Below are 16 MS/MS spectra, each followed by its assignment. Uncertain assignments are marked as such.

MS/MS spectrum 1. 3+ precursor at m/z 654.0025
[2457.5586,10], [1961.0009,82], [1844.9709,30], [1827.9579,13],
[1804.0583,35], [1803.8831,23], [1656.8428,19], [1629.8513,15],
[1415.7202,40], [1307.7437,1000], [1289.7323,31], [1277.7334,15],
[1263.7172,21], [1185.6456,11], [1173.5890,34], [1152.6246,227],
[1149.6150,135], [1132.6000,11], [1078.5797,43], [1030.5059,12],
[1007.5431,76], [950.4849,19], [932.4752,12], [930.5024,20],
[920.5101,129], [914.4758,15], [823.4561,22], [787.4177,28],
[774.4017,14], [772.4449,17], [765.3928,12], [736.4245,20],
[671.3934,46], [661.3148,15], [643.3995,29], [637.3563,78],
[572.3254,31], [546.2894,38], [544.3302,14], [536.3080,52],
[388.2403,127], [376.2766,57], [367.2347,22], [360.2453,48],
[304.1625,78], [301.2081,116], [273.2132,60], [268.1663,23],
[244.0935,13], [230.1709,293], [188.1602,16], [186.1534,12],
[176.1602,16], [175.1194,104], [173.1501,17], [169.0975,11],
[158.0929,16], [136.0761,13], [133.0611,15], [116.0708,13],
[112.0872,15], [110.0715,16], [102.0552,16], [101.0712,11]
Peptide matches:
1) DQK[TMT6plex]ADQDRLDLEER: 90%
Residues the ladder does not order: K3-D5, Q6-D7, L11-E12
Explained peaks:
cleaved tag	230.1709
y1	175.1194
y2	304.1625
y4	546.2894
y9	1173.5890
y13	1844.9709
b5	787.4177
y7	930.5024
b12	1656.8428
y1-NH3	158.0929
imm E	102.0552
imm R-NH3	112.0872
y13-NH3^2	914.4758
y5	661.3148
y6	774.4017
b2	244.0935
y13-NH3	1827.9579
b7	1030.5059
imm Q	101.0712

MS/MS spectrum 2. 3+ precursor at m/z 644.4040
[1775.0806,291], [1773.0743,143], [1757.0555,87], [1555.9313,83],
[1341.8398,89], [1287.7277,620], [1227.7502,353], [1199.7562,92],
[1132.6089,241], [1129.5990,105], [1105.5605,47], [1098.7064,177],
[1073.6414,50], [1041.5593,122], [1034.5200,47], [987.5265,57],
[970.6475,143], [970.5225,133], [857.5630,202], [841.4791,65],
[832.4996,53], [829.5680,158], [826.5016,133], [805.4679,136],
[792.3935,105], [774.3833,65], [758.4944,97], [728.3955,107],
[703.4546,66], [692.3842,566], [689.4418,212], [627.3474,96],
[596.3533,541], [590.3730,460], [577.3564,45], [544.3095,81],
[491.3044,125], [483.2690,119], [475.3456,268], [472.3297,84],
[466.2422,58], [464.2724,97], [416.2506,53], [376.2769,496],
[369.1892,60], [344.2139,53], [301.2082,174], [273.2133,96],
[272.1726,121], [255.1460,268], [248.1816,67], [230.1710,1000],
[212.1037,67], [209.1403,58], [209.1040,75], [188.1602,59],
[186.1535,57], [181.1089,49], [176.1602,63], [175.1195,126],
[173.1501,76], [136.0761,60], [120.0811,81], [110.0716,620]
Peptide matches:
1) [TMT6plex]-NGK[TMT6plex]VIQEIVDK[TMT6plex] picked at isotope +1: 99%
Residues the ladder does not order: G2-K3
Explained peaks:
cleaved tag	230.1710
y1	376.2769
y3	590.3730
b7	1227.7502
b4	857.5630
b6	1098.7064
a4	829.5680
b5	970.6475
y2	491.3044
b3	758.4944
a7	1199.7562
y4	703.4546
b1	344.2139
y5	832.4996
y7	1073.6414

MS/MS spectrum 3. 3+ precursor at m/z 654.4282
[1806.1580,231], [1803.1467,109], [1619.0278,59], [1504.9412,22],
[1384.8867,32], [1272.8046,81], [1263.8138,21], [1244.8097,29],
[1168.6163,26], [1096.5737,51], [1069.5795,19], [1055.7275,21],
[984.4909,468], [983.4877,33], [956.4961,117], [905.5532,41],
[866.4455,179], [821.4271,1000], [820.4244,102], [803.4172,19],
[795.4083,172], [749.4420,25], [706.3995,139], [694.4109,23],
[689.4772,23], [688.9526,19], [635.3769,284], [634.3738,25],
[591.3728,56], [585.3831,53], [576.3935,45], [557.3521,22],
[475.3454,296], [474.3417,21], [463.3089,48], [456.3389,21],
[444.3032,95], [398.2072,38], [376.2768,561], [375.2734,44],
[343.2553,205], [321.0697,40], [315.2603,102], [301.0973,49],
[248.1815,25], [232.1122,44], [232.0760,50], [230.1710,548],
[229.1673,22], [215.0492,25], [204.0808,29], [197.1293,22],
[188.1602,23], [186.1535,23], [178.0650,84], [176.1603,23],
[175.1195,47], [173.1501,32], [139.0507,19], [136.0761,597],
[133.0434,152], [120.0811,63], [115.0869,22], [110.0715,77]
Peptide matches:
1) [TMT6plex]-IIELK[TMT6plex]SEILSK[TMT6plex] picked at isotope +1: 99%
Residues the ladder does not order: L4-K5, S6-E7
Explained peaks:
y1	376.2768
cleaved tag	230.1710
b1	343.2553
a1	315.2603
b3	585.3831
y2	463.3089
y3	576.3935
y6	905.5532
b8	1384.8867
y7-H2O	1244.8097
y4	689.4772
y9	1504.9412
b5	1055.7275
b2	456.3389

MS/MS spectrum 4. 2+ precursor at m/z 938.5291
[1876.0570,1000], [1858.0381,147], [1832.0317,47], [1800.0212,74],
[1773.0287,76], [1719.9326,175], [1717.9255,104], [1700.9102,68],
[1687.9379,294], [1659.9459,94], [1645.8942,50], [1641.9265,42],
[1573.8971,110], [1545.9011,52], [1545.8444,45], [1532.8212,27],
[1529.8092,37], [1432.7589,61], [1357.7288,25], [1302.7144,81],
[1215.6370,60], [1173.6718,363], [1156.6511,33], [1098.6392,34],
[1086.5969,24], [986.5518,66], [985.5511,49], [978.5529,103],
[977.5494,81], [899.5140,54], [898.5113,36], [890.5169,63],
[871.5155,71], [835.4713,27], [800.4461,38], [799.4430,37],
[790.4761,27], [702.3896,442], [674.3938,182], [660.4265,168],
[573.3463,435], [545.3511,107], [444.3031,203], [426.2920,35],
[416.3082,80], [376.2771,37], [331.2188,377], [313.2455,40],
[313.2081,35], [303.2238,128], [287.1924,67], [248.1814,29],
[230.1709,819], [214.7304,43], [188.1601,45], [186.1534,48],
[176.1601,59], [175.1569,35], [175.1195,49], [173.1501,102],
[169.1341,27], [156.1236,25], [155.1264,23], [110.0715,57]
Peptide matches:
1) [TMT6plex]-TLEEPVSTEK[TMT6plex]NIG picked at isotope +1: 99%
Residues the ladder does not order: K10-I12
Explained peaks:
cleaved tag	230.1709
b4	702.3896
b3	573.3463
b1	331.2188
y9	1173.6718
b2	444.3031
a4	674.3938
y4	660.4265
a1	303.2238
a3	545.3511
y7+i	978.5529
y7	977.5494
y10	1302.7144
a2	416.3082
b12	1800.0212
int. PVSTEK[TMT6plex]	871.5155
b7+i	986.5518
y6	890.5169
b9	1215.6370
b6+i	899.5140
b7	985.5511
b5+i	800.4461
b5	799.4430
b6	898.5113
b2-H2O	426.2920
y9-NH3	1156.6511
b8	1086.5969

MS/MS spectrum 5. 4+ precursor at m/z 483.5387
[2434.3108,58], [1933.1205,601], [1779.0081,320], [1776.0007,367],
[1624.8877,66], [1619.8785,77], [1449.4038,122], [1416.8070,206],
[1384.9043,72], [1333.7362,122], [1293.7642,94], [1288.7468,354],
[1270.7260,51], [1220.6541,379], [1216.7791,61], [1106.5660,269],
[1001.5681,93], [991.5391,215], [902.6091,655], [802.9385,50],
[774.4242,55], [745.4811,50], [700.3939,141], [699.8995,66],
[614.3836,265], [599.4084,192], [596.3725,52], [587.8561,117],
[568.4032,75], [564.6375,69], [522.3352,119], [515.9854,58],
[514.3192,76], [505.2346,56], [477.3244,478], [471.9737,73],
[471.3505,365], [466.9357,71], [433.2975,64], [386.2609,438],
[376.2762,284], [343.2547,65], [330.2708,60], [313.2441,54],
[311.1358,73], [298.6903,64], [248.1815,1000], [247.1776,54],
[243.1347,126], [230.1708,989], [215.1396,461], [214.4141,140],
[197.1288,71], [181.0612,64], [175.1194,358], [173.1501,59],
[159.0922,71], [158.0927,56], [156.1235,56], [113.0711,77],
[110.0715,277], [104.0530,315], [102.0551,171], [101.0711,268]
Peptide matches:
1) LK[TMT6plex]QLIDK[TMT6plex]ETNDR: 90%
Residues the ladder does not order: L1-K2, T9-D11
Explained peaks:
cleaved tag	230.1708
b2	471.3505
y1	175.1194
y7	1106.5660
imm Q	101.0711
y6	991.5391
b3	599.4084
imm E	102.0551
b7^3	433.2975
y1-NH3	158.0927
y4	505.2346

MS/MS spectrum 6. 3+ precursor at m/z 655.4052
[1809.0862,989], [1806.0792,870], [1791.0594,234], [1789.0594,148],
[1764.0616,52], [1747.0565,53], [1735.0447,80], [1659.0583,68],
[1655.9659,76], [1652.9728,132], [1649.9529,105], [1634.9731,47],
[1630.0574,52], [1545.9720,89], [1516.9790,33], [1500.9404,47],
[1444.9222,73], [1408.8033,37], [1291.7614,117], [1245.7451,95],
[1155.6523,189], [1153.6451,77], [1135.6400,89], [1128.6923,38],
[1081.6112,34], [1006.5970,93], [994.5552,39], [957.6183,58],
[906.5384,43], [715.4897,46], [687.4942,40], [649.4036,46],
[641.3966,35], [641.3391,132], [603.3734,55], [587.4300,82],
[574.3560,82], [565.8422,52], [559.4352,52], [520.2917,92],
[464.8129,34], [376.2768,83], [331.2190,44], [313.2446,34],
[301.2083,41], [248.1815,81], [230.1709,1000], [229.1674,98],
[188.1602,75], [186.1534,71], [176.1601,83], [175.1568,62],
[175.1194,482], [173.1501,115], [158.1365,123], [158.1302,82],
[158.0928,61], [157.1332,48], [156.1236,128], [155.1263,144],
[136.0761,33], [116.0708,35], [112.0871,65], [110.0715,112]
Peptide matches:
1) [TMT6plex]-K[TMT6plex]QLEK[TMT6plex]ETLMR picked at isotope +1: 99%
Residues the ladder does not order: K5-E6, T7-M9
Explained peaks:
cleaved tag	230.1709
y1	175.1194
y6	1006.5970
y4	520.2917
y7	1135.6400
b1	587.4300
imm R-NH3	112.0871
y1-NH3	158.0928
b4	957.6183
a1	559.4352
precursor-NH3^3	649.4036
b2	715.4897
a2	687.4942

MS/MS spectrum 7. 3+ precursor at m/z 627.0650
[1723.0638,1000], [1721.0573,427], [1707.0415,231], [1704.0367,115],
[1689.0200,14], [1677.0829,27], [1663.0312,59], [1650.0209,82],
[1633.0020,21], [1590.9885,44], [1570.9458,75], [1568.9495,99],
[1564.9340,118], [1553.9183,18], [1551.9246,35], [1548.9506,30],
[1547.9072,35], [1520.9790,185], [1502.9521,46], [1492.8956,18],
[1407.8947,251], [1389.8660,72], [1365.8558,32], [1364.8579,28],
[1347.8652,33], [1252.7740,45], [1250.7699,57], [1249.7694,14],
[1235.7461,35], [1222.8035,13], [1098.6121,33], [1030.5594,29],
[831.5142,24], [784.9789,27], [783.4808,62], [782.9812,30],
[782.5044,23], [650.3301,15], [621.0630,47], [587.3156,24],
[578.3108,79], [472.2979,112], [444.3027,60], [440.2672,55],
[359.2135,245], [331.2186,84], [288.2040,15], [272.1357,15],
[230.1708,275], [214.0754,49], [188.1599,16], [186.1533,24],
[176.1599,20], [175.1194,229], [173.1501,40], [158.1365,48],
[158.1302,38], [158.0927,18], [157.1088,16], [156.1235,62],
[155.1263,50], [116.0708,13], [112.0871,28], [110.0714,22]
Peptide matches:
1) [TMT6plex]-ELPSGK[TMT6plex]K[TMT6plex]YLR picked at isotope +1: 99%
Residues the ladder does not order: P3-S4, G5-Y8
Explained peaks:
cleaved tag	230.1708
b1	359.2135
y1	175.1194
b2	472.2979
a1	331.2186
y8-NH3	1389.8660
a2	444.3027
precursor-NH3^3	621.0630
y9-NH3	1502.9521
b8	1590.9885
imm R-NH3	112.0871
y1-NH3	158.0927
y1-H2O	157.1088
y2	288.2040
y6	1222.8035

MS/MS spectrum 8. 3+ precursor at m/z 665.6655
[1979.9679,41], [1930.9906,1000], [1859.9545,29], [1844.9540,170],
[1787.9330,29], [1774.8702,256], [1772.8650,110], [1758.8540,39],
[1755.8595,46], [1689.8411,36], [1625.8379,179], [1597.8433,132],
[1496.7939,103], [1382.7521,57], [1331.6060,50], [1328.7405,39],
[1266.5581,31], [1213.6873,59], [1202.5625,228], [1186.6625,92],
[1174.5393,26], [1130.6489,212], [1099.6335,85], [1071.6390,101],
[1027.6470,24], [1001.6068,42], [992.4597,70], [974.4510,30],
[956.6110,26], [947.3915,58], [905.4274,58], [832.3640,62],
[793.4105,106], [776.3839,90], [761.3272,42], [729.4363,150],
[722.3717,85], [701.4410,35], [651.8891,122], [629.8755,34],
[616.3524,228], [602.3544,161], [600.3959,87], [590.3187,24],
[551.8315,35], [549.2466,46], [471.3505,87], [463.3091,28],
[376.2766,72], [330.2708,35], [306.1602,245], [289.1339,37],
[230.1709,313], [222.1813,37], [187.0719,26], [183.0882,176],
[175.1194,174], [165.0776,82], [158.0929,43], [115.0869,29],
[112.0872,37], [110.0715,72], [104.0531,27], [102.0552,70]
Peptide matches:
1) [TMT6plex]-KIEEVRDAM[Oxidation]ENEMR: 50%
2) K[TMT6plex]IEEVRDAM[Oxidation]ENEMR: 30%
Explained peaks (top candidate):
cleaved tag	230.1709
y2	306.1602
y10-CH4SO	1202.5625
b12-CH4SO	1625.8379
y1	175.1194
b4	729.4363
b11-CH4SO	1496.7939
a7	1071.6390
b2	471.3505
b3	600.3959
b7	1099.6335
imm E	102.0552
y7-CH4SO	832.3640
y8-CH4SO	947.3915
b10-CH4SO	1382.7521
y11-CH4SO	1331.6060
y4	549.2466
y1-NH3	158.0929
y6-CH4SO	761.3272
imm R-NH3	112.0872
y2-NH3	289.1339
b12	1689.8411
a4	701.4410
a1	330.2708
y10	1266.5581
imm M	104.0531

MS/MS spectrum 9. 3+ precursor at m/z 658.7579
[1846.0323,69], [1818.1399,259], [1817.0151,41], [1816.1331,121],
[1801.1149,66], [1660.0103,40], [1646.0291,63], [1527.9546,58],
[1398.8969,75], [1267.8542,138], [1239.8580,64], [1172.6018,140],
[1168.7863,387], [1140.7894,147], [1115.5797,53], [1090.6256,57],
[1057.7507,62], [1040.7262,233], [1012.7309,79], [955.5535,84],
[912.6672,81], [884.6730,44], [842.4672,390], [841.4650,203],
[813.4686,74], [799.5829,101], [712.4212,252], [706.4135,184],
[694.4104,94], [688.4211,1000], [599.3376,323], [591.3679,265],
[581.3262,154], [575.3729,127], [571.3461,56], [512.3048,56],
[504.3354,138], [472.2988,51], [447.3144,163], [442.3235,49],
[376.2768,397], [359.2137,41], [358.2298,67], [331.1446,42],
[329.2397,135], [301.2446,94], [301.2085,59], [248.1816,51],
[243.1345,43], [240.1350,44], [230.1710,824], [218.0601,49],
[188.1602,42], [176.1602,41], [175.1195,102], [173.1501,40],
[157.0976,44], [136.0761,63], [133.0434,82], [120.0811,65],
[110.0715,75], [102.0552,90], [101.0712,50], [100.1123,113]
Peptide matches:
1) [TMT6plex]-VLK[TMT6plex]LQQVMQAK[TMT6plex] picked at isotope +1: 99%
Residues the ladder does not order: none
Explained peaks:
cleaved tag	230.1710
y1	376.2768
b6	1168.7863
b5	1040.7262
y4	706.4135
y2	447.3144
a6	1140.7894
b7	1267.8542
b1	329.2397
y3	575.3729
b3	799.5829
a1	301.2446
b4	912.6672
a5	1012.7309
b8	1398.8969
a7	1239.8580
imm Q	101.0712
b2	442.3235
a4	884.6730
int. MQA	331.1446

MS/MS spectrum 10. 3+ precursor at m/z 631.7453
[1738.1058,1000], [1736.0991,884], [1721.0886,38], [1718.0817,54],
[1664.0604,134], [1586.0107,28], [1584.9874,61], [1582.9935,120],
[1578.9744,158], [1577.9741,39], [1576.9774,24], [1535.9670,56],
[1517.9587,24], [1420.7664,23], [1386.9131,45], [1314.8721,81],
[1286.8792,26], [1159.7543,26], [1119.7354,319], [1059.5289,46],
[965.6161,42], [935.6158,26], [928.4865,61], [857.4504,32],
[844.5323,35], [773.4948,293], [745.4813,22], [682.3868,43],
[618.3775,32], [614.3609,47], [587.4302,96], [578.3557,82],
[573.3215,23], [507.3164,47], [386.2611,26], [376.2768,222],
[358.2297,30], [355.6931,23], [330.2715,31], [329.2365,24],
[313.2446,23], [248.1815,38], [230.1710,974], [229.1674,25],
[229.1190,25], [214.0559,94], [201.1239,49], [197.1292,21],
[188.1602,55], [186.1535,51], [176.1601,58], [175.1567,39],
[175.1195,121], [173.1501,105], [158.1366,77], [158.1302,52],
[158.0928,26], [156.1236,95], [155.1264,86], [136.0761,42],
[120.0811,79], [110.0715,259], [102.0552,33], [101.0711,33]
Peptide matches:
1) [TMT6plex]-K[TMT6plex]ADALK[TMT6plex]AMK[TMT6plex] picked at isotope +1: 99%
Residues the ladder does not order: A2-D3
Explained peaks:
cleaved tag	230.1710
y6	1119.7354
b3	773.4948
y1	376.2768
b1	587.4302
y3	578.3557
b6	1314.8721
y2	507.3164
b4	844.5323
a6	1286.8792
y4	935.6158

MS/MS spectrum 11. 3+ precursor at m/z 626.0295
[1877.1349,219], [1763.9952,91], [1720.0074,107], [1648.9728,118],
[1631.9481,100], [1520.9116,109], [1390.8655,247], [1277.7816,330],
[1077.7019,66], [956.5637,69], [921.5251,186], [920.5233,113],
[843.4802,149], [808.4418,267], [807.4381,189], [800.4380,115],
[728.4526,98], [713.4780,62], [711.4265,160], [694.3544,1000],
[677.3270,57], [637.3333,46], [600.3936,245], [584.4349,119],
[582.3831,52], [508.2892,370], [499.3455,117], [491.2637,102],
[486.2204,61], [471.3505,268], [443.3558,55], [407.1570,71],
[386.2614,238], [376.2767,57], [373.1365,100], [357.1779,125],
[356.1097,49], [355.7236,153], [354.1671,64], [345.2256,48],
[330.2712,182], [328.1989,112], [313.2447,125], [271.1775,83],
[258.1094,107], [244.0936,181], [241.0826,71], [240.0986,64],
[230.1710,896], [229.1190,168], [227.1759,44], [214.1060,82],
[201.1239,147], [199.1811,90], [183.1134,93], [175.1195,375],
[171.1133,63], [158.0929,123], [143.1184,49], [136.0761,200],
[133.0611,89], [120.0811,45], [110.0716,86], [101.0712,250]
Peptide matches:
1) LDQELK[TMT6plex]LIGEYGLR: 99%
Residues the ladder does not order: L1-D2, G12-L13
Explained peaks:
y6	694.3544
cleaved tag	230.1710
y1	175.1195
y4	508.2892
y9	1277.7816
imm Q	101.0712
y10	1390.8655
int. ELK[TMT6plex]	600.3936
imm Y	136.0761
y7	807.4381
b2	229.1190
a2	201.1239
b3	357.1779
y1-NH3	158.0929
int. LK[TMT6plex]L	584.4349
y8	920.5233
y3-NH3	328.1989
y4-NH3	491.2637
int. DQE	373.1365
int. QELK[TMT6plex]	728.4526
y2-NH3	271.1775
int. GEYG	407.1570
b6	956.5637
int. ELK[TMT6plex]L	713.4780
b4	486.2204
y6-NH3	677.3270
int. ELK[TMT6plex]-H2O	582.3831
y3	345.2256
y5	637.3333

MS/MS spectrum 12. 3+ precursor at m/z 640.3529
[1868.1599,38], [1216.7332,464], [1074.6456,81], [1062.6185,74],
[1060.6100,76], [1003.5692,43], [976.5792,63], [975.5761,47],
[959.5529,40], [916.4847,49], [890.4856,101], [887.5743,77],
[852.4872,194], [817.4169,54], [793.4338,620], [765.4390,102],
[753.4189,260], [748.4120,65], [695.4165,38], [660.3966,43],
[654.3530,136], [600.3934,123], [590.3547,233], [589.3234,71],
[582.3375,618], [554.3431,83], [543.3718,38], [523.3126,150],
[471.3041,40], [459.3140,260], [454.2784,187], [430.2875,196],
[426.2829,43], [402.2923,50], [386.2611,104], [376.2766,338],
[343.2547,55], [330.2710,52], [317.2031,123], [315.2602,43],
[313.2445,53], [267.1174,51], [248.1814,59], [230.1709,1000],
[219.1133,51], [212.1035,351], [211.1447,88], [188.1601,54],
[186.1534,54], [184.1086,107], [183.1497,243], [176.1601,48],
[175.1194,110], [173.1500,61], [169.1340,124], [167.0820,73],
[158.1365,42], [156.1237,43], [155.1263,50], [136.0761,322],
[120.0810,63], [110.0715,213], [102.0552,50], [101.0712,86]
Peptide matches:
1) RTPVQPNPIVYMM[Oxidation]K[TMT6plex]: 99%
Residues the ladder does not order: R1-V4, P6-N7
Explained peaks:
cleaved tag	230.1709
b7	793.4338
b5	582.3375
y1	376.2766
imm Y	136.0761
y2-CH4SO	459.3140
y4-CH4SO	753.4189
y3-CH4SO	590.3547
y5-CH4SO	852.4872
b4	454.2784
y2	523.3126
y3	654.3530
a7	765.4390
b8	890.4856
imm Q	101.0712
a5	554.3431
y7-CH4SO	1062.6185
y4	817.4169
y5	916.4847
a9	975.5761
a4	426.2829
b9	1003.5692

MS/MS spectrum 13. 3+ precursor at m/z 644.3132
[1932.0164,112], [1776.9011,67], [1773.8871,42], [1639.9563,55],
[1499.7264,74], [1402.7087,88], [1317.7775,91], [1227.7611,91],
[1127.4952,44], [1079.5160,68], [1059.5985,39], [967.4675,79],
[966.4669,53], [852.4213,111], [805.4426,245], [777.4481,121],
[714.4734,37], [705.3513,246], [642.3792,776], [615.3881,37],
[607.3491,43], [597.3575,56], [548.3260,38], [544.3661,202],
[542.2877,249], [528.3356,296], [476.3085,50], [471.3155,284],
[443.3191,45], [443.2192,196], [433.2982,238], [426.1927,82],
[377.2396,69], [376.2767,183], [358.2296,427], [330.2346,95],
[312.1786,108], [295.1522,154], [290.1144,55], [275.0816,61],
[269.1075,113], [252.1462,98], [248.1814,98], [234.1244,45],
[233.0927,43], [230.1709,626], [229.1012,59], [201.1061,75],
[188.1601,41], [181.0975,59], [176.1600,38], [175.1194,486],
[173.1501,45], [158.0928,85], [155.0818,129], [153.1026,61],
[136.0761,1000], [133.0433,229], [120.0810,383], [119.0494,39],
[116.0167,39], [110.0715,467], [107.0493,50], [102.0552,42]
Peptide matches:
1) [TMT6plex]-QLGNYC[Carbamidomethyl]NFYVMHR: 99%
Residues the ladder does not order: none
Explained peaks:
imm Y	136.0761
b4	642.3792
cleaved tag	230.1709
y1	175.1194
imm H	110.0715
b1	358.2296
imm F	120.0810
b3	528.3356
b2	471.3155
y4	542.2877
y5	705.3513
b5	805.4426
imm C(cam)	133.0433
y3	443.2192
y2-NH3	295.1522
a5	777.4481
int. MH	269.1075
y6	852.4213
y2	312.1786
a1	330.2346
y1-NH3	158.0928
y3-NH3	426.1927
b7	1079.5160
int. C[Carbamidomethyl]N	275.0816
y7	966.4669
a2	443.3191

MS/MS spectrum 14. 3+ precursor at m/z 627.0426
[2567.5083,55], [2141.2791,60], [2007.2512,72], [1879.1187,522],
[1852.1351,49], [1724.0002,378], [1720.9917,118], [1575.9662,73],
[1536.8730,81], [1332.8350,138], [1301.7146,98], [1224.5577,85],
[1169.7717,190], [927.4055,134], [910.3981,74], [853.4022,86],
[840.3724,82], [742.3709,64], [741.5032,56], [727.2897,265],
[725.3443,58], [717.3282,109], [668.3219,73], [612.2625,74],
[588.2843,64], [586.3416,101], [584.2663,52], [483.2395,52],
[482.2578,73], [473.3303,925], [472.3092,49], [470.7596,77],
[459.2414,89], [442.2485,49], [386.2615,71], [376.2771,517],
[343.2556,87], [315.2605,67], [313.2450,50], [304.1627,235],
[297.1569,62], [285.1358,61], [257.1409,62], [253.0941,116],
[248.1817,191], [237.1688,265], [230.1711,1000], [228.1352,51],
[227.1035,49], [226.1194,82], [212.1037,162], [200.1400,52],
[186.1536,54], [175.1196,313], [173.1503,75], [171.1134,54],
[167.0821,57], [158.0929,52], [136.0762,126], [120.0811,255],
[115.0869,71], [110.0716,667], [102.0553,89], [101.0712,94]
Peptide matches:
1) [TMT6plex]-INELLK[TMT6plex]YIEER picked at isotope +1: 80%
Explained peaks:
cleaved tag	230.1711
y1	175.1196
y2	304.1627
b6	1169.7717
b7	1332.8350
imm Y	136.0762
b3	586.3416
imm E	102.0553
b1	343.2556
a1	315.2605
y1-NH3	158.0929

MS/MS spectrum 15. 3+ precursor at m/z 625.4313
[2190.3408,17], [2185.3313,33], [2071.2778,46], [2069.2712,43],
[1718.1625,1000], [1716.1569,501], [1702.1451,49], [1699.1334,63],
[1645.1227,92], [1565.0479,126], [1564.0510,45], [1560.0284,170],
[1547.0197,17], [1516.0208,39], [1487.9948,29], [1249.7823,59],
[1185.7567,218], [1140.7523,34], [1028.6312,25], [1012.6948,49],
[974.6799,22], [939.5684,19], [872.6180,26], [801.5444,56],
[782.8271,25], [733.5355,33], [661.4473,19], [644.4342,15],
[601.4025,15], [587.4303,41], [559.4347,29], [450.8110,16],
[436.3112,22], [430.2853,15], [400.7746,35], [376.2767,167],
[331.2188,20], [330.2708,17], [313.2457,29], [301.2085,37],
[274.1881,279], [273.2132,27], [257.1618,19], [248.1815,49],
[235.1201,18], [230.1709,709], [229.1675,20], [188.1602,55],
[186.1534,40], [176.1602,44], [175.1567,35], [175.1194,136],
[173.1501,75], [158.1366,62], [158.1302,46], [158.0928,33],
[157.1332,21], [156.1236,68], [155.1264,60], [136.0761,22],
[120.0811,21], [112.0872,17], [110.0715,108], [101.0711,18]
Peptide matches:
1) [TMT6plex]-K[TMT6plex]VNVLQK[TMT6plex]K[TMT6plex] picked at isotope +1: 90%
Residues the ladder does not order: V2-N3
Explained peaks:
cleaved tag	230.1709
y1	376.2767
b5	1012.6948
b1	587.4303
b3^2	400.7746
b6	1140.7523
y2	733.5355
a1	559.4347
y4	974.6799
imm Q	101.0711

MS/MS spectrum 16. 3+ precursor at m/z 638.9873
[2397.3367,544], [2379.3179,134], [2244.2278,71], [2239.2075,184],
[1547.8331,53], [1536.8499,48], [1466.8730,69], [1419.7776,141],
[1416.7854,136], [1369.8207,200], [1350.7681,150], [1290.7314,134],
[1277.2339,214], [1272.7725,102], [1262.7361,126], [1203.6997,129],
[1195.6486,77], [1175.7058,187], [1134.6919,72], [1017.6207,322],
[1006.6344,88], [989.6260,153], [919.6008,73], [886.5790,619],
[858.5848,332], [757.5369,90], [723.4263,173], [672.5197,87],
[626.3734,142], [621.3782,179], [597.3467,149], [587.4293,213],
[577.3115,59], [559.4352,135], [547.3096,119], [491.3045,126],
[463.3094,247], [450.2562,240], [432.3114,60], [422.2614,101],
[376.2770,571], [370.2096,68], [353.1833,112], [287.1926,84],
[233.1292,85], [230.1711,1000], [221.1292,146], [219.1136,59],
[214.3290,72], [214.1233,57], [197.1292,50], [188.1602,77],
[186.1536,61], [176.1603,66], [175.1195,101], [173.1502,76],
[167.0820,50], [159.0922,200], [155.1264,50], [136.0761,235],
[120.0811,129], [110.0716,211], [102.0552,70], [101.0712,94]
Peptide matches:
1) QLQYC[Carbamidomethyl]PSVESPYSK[TMT6plex]: 90%
Residues the ladder does not order: Q1-Q3, Y4-S10
Explained peaks:
cleaved tag	230.1711
y1	376.2770
y2	463.3094
imm Y	136.0761
y4	723.4263
y3	626.3734
b3-NH3	353.1833
a1	101.0712
imm E	102.0552
b3	370.2096

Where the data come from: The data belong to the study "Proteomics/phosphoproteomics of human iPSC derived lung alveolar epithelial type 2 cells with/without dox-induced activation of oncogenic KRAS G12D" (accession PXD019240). The sample analysed here came from Homo sapiens. Proteins were cut into peptides with trypsin. Run on Q Exactive HF-X. Peaks come from MaxQuant's processed lists, in which most multiply charged fragments are given as 1+.